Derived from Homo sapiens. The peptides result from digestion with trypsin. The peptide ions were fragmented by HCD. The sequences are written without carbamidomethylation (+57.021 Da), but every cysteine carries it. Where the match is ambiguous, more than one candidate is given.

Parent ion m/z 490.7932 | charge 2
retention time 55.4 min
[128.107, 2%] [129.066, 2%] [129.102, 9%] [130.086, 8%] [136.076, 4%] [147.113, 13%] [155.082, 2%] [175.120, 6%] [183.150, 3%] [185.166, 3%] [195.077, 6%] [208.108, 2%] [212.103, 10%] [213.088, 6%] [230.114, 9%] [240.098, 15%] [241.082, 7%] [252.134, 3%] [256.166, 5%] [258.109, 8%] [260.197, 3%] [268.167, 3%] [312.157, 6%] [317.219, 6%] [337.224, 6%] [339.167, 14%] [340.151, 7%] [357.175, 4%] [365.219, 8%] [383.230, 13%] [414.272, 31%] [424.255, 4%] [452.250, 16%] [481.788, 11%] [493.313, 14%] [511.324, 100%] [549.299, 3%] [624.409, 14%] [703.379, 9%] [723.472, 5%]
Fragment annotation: y(5) = 511.324, y(4) = 414.272, b(4)-H2O = 452.250, b(2)-H2O = 240.098, y(6) = 624.409, b(3)-H2O = 339.167, y(1) = 147.113, p-H2O 2+ = 481.788, b(7)-H2O = 703.379, a(2) = 230.114, y(1)-H2O = 129.102, b(2) = 258.109, int(LPPG) = 365.219, y(1)-NH3 = 130.086, b(2)-NH3 = 241.082, b(3)-NH3 = 340.151, y(3) = 317.219, y(7) = 723.472, y(5) 2+ = 256.166, b(3) = 357.175, int(PGL) = 268.167, y(2) = 260.197, b(5)-H2O = 549.299, int(PPG) = 252.134, int(PG) = 155.082
Peptide: QEVLPPGLK
ID confidence: almost certain, 99%
PTMs: none | Molecular formula: C45H77N11O13 | Theoretical neutral mass: 979.5702 Da | Explained intensity: 78% | Bond coverage: 7 of 8 | From protein: Ectonucleoside triphosphate diphosphohydrolase 3 (ENTPD3, O75355) | Protein positions: 48-56 | Species: Homo sapiens | Observed mass: 979.572 Da